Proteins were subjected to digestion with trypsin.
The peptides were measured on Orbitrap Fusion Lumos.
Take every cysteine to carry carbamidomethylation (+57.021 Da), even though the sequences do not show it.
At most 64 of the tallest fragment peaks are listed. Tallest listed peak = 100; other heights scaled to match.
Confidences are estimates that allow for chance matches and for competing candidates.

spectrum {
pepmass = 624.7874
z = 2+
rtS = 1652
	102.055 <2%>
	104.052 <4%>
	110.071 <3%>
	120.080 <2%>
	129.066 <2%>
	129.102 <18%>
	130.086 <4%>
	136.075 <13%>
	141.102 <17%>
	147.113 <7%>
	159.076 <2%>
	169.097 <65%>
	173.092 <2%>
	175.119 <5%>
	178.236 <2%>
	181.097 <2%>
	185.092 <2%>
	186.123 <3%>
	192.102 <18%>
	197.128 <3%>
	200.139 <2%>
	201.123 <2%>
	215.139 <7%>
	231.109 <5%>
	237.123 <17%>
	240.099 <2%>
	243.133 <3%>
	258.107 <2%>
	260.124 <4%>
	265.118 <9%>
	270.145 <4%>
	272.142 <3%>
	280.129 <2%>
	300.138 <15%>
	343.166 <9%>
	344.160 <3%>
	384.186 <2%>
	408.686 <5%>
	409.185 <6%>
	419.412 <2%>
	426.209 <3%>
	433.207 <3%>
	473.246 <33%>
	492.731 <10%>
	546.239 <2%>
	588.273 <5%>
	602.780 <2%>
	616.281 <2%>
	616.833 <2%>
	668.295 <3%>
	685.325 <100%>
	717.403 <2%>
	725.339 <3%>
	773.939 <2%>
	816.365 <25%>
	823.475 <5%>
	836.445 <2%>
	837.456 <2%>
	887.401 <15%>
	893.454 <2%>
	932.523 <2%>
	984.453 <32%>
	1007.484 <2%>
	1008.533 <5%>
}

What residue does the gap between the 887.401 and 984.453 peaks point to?
The residue mass of proline (P) is 97.053, which matches the gap of 97.052.

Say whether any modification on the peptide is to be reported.
None.

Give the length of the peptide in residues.
Peptide length = 12 residues.

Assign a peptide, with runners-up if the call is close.
#1 YTPAMPDGRPSG (firm, 99%)

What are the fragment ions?
* 685.33 = y7
* 169.10 = int PA
* 473.25 = y5
* 984.45 = y10
* 816.37 = y8
* 237.12 = a2
* 141.10 = int PA-CO
* 887.40 = y9
* 300.14 = int PAM
* 136.08 = imm Y
* 492.73 = y10++
* 343.17 = y7++
* 265.12 = b2
* 588.27 = y6
* 408.69 = y8++
* 104.05 = imm M
* 270.15 = int TPA
* 260.12 = y3
* 433.21 = b4
* 426.21 = int PDGR
* 344.16 = b3-H2O
* 668.30 = y7-NH3
* 546.24 = b5-H2O
* 185.09 = int PS

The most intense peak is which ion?
Identity of m/z 685.325: y7 - the last 7 residues (PDGRPSG), charge 1+.